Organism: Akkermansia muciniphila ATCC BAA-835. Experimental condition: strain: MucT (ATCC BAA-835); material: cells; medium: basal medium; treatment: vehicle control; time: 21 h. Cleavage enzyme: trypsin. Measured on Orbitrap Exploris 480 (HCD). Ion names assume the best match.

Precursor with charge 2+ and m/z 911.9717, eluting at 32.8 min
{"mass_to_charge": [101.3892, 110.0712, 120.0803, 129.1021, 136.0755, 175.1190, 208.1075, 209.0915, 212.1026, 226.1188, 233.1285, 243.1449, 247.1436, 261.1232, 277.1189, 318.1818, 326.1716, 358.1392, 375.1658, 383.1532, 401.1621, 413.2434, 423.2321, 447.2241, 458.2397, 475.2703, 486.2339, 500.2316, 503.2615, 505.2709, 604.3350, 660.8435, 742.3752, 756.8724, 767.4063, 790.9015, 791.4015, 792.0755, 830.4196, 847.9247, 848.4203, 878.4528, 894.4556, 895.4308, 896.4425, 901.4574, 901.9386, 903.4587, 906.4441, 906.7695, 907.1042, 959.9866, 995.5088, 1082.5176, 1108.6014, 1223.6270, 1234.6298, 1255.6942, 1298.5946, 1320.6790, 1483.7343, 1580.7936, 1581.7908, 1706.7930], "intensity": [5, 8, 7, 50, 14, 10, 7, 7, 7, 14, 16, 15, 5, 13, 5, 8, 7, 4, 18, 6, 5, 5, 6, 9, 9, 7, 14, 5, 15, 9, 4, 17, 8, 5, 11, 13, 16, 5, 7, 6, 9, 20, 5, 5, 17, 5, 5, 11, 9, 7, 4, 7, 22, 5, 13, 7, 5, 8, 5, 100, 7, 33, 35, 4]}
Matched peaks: 175.1190: y1 | 505.2709: y4 | 604.3350: y5 | 767.4063: y6 | 896.4425: y7 | 995.5088: y8 | 1108.6014: y9 | 1223.6270: y10 | 1320.6790: y11 | 660.8435: y11++ | 1483.7343: y12 | 742.3752: y12++ | 1580.7936: y13 | 790.9015: y13++ | 847.9247: y14++ | 243.1449: b2 | 503.2615: b4 | 226.1188: b2-NH3 | 486.2339: b4-NH3 | 903.4587: precursor-NH3++ | 212.1026: NP internal | 233.1285: PY-CO internal | 261.1232: PY internal | 326.1716: PDL internal | 375.1658: NPY internal | 136.0755: Imm-Y | 791.4015: y13++ M+1 | 848.4203: y14++ M+1 | 1581.7908: y13 M+1
Sequence: KNPYPDLVEYVTTQR (near certain)
PTMs: none; Formula: C82H127N21O26; Precursor mass error: +1.5 ppm; Bond coverage: 12 of 14; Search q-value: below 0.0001; Protein: PDZ domain-containing protein (Amuc_0119, B2ULS0); Location: 336-350; Species: Akkermansia muciniphila; Order taken from the database: T12-Q14